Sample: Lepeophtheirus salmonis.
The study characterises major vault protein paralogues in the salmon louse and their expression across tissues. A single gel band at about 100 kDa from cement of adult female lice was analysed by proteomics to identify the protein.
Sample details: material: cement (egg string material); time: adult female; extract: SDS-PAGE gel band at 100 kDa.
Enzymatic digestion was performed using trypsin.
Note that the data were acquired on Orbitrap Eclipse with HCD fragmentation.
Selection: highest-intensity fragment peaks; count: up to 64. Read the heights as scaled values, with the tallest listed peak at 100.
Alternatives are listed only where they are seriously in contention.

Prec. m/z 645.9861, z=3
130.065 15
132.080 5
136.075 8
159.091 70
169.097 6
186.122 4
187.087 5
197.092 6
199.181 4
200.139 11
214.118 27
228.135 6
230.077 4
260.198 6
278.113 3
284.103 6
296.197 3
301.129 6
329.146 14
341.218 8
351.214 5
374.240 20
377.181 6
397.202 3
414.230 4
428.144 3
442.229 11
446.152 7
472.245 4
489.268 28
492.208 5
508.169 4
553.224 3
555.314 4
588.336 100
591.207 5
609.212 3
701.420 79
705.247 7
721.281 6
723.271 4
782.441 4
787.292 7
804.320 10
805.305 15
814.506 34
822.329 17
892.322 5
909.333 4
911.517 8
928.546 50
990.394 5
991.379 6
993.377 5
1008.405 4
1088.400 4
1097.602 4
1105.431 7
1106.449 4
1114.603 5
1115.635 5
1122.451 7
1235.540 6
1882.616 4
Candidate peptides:
#1 VNYDDNTWNLIVDNLK, 0.99
Mods: none; Molecular formula: C86H130N22O29; Calculated monoisotopic mass: 1934.9374 Da; Error: -0.5 ppm; Matched intensity: 83%; Measured neutral mass: 1934.936 Da; Stretches of unproven order: V1-N2, D5-N6, L15-K16
Identified fragments: 260.198 -> y2 +LK, 374.240 -> y3 +N, 489.268 -> y4 +D, 588.336 -> y5 +V, 701.420 -> y6 +I, 351.214 -> y6++, 814.506 -> y7 +L, 928.546 -> y8 +N, 214.118 -> b2 +VN, 377.181 -> b3 +Y, 492.208 -> b4 +D, 721.281 -> b6 +DN, 822.329 -> b7 +T, 1008.405 -> b8 +W, 1122.451 -> b9 +N, 1235.540 -> b10 +L, 472.245 -> y4-NH3, 911.517 -> y8-NH3, 1097.602 -> y9-NH3, 197.092 -> b2-NH3, 804.320 -> b7-H2O, 805.305 -> b7-NH3, 990.394 -> b8-H2O, 991.379 -> b8-NH3, 1105.431 -> b9-NH3, 186.122 -> a2, 200.139 -> internal-NL-CO, 228.135 -> internal-NL, 230.077 -> internal-DN, 278.113 -> internal-NY, 301.129 -> internal-WN, 329.146 -> internal-VDN, 341.218 -> internal-NLI, 442.229 -> internal-IVDN, 446.152 -> internal-DDNT, 508.169 -> internal-NYDD, 136.075 -> Imm-Y, 159.091 -> Imm-W